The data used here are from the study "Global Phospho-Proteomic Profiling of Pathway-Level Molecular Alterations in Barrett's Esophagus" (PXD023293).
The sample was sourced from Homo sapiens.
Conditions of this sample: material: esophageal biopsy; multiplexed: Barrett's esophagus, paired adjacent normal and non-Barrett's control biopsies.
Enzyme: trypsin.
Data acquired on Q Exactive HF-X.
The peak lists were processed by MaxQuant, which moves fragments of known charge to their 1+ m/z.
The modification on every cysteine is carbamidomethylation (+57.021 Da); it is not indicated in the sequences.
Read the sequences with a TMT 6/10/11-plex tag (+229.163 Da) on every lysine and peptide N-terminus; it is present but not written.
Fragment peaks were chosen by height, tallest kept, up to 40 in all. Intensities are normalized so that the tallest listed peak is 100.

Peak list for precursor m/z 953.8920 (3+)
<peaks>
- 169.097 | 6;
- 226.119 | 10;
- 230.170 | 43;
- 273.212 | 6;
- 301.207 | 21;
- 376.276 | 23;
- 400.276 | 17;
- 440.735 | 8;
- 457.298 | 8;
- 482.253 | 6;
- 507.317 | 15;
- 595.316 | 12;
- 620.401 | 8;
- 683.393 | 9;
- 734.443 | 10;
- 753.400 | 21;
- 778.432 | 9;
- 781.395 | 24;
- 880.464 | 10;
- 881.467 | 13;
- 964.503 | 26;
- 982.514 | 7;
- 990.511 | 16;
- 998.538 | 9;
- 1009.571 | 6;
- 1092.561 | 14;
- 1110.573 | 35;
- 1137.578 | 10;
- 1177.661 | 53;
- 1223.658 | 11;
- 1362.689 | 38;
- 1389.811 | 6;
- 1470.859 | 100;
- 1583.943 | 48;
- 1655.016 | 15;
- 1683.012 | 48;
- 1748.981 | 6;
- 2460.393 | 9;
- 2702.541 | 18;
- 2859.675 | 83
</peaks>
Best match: AVGPEITKTDLVPAFQNLMK - 99%
Modifications: only the fixed ones | Theoretical neutral mass: 2858.6548 Da | Intensity explained: 64% | Species: Homo sapiens | Residues the ladder does not order: P4-E5, I6-D10, P13-A14, F15-Q16
Interpreted peaks:
169.097: PA internal
230.170: tag ion
273.212: a1
301.207: b1
376.276: y1
400.276: b2
457.298: b3
507.317: y2
620.401: y3
683.393: b5
734.443: y4
1009.571: y6
1177.661: y8
1389.811: y10
1470.859: b10
1583.943: b11
1655.016: a12
1683.012: b12
2460.393: y18
2859.675: precursor